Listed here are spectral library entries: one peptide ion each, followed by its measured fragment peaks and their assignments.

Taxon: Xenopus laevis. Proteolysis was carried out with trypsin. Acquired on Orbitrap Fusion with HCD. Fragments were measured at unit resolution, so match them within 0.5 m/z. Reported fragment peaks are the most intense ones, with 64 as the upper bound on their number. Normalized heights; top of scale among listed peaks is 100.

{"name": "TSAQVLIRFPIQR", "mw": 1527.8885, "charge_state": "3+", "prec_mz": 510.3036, "mz": [129.07,161.07,171.03,175.06,183.03,189.16,200.08,201.17,234.13,235.05,242.14,286.09,310.13,358.04,375.30,386.08,388.18,397.45,408.46,418.06,465.20,473.49,485.22,489.45,513.24,521.95,571.45,572.28,626.79,635.51,636.40,660.26,671.04,671.85,705.54,714.63,715.50,716.34,719.13,720.09,800.31,801.24,803.78,813.30,857.34,887.48,906.22,912.53,913.48,914.41,916.47,967.69,1023.16,1025.62,1026.61,1027.54,1039.58,1050.54,1107.32,1124.64,1125.57,1140.57,1167.61,1184.66], "intensity": [25,24,24,17,11,12,15,6,10,5,7,6,4,6,4,4,5,4,7,10,5,8,6,7,9,25,51,12,19,52,9,12,100,23,9,63,18,7,5,6,4,3,3,3,3,4,2,4,6,4,2,3,2,3,4,2,2,3,2,3,3,2,3,2], "assignment": ["","a2","b2-H2O","y1","","b2","","","","","b3-H2O","y2-NH3","","","","","b4","","","","y7^2+","","","","y4","y8^2+","y9^2+","","y10-NH3^2+ or y10-H2O^2+","y10^2+","","y5","y11^2+","","y12-H2O^2+","y12^2+","","","","","","","","","","","","y7-NH3","","","","","","y8-NH3","","","","","","","","","",""]}
Chance of being right: 0.99